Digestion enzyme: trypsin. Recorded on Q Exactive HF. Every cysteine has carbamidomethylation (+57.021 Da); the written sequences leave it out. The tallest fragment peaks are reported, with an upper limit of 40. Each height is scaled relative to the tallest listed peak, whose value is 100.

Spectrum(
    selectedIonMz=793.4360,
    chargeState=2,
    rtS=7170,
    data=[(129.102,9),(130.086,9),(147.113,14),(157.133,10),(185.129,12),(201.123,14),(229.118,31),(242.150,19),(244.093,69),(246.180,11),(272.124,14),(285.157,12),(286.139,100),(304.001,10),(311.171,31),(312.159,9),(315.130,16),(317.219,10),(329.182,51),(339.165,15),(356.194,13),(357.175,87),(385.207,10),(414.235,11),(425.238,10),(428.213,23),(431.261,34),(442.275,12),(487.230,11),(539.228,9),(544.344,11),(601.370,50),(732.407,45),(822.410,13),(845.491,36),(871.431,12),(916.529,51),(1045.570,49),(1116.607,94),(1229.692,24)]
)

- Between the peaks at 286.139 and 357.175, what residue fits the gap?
  The gap comes to 71.036. The residue that fits is alanine (A), residue mass 71.037.

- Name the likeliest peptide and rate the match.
  1) LDGAIAEALMGLNAVK - very high

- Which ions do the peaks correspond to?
  129.10: y1-H2O; 130.09: y1-NH3; 147.11: y1; 157.13: int. AI-CO; 185.13: int. AI; 201.12: a2; 229.12: b2; 242.15: int. GAI; 244.09: int. DGA; 246.18: y2; 272.12: int. AEA; 285.16: int. GLN; 286.14: b3; 317.22: y3; 329.18: a4; 339.17: b4-H2O; 356.19: int. GLNA; 357.18: b4; 385.21: int. AIAE; 414.24: y4-NH3; 431.26: y4; 544.34: y5; 601.37: y6; 732.41: y7; 845.49: y8; 916.53: y9; 1045.57: y10; 1116.61: y11; 1229.69: y12

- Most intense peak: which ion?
  That peak, m/z 286.139, is b3: the first 3 residues (LDG), charge 1+.